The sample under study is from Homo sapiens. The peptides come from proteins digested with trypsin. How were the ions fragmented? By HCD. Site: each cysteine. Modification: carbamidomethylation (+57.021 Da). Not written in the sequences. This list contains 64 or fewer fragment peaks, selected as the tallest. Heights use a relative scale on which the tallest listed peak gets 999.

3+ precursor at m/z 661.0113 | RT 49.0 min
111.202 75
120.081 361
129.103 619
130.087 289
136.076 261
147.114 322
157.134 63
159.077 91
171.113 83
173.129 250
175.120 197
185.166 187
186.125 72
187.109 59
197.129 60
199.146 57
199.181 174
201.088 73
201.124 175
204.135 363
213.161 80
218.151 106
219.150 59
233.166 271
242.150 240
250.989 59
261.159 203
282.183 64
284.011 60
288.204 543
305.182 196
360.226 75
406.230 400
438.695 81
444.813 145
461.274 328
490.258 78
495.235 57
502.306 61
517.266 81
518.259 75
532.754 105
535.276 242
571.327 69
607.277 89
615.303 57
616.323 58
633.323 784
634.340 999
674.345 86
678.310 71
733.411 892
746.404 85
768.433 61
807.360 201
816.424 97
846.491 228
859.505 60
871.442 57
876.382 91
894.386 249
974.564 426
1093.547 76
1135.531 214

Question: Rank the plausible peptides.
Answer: DAKEYAESIGAIVVETSAK (0.99)

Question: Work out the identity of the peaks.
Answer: y6 634.34, y7 733.41, y1-H2O 129.10, y10 974.56, y4 406.23, y1 147.11, y1-NH3 130.09, imm. Y 136.08, b8 894.39, y5 535.28, int(IGA) 242.15, y8 846.49, b11 1135.53, b7 807.36, y3 305.18, int(IV-CO) 185.17, y2-NH3 201.12, y2 218.15, b10 2+ 532.75, a2 159.08, b8-H2O 876.38, b5 607.28, b13 2+ 674.35, int(IG) 171.11, b8-H2O 2+ 438.70, y5-H2O 517.27, int(IV) 213.16, int(AE) 201.09, b6 678.31, y6-H2O 616.32, b9-H2O 2+ 495.24, int(VV) 199.15